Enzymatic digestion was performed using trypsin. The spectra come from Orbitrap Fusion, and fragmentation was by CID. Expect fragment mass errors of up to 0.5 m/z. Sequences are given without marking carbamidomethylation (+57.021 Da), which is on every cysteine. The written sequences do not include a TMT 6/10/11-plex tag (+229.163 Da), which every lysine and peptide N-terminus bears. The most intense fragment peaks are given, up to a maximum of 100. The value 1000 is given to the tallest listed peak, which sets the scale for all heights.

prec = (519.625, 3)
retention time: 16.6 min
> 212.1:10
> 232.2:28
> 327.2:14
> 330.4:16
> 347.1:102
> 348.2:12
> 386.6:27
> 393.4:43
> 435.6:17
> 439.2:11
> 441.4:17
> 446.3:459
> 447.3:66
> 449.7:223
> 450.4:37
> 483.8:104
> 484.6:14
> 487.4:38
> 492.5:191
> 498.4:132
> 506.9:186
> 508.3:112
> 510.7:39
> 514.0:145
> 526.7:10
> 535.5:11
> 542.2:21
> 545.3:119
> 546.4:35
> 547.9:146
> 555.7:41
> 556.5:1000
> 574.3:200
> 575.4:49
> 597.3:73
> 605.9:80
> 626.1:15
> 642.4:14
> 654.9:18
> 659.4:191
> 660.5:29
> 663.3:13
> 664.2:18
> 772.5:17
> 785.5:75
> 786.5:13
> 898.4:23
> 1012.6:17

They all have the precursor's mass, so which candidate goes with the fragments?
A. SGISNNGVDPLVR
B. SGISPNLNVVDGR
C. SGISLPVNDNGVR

Answer B: SGISPNLNVVDGR. A count of matched b and y ions gives 6 for A, 15 for B and 5 for C.

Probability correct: 99%
What each peak is: 556.5 -> b9++; 446.3 -> y4+; 449.7 -> b7++; 574.3 -> b4+; 659.4 -> y6+; 492.5 -> y9++; 506.9 -> b8++; 514.0 -> precursor-H2O+++; 545.3 -> y5+; 483.8 -> y9-NH3++ or y9-H2O++; 347.1 -> y3+; 605.9 -> b10++; 785.5 -> b6+; 447.3 -> y4+ 13C; 575.4 -> b4+ 13C; 393.4 -> b6++; 487.4 -> b3+; 660.5 -> y6+ 13C; 232.2 -> y2+; 386.6 -> y7++; 898.4 -> b7+; 772.5 -> y7+; 1012.6 -> b8+; 786.5 -> b6+ 13C